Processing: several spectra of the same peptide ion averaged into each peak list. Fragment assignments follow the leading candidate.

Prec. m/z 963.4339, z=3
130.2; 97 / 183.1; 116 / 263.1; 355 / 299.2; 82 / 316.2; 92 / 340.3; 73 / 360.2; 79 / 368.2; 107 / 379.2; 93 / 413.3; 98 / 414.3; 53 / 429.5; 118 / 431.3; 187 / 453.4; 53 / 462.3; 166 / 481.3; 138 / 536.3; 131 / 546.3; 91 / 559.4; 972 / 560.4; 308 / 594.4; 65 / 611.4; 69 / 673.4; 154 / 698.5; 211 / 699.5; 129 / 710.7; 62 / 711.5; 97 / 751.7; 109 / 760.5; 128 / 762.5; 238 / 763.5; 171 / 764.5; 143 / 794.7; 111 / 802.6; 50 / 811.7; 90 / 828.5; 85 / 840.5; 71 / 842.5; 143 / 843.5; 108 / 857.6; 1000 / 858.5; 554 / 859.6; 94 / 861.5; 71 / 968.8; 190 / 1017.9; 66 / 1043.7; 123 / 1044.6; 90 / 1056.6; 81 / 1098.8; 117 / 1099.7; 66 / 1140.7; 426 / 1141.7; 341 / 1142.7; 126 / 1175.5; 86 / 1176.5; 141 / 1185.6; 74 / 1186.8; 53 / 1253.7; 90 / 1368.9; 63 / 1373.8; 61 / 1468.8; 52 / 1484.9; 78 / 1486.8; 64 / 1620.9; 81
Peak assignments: 183.1 (y3^2+ +AFK) | 462.3 (y4 +P) | 559.4 (y5 +P) | 673.4 (y6 +N) | 760.5 (y7 +S) | 857.6 (y8 +P) | 429.5 (y8^2+) | 1043.7 (y9 +W) | 1140.7 (y10 +P) | 1253.7 (y11 +L) | 1368.9 (y12 +D) | 1620.9 (y14 +HD) | 1098.8 (y19^2+) | 263.1 (b2 +DM[+15.9949]) | 130.2 (y1-NH3) | 840.5 (y8-NH3) | 360.2 (b3-H2O) | 546.3 (b4-H2O) | 536.3 (a4) | 560.4 (y5 isotope) | 858.5 (y8 isotope) | 1044.6 (y9 isotope) | 1141.7 (y10 isotope)
Likeliest peptide: DM[+15.9949]DWEDVFTLHDDLPWPSNPPAFK, almost certain, 99%
Mods: oxidation on M2
Elemental formula: C133H182N30O41S
Theoretical neutral mass: 2887.2799 Da
Share of listed intensity explained: 58%

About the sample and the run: The origin of the sample is Zea mays. Fragmentation was carried out by HCD. Fragment masses are of low resolution, good to about 0.5 m/z.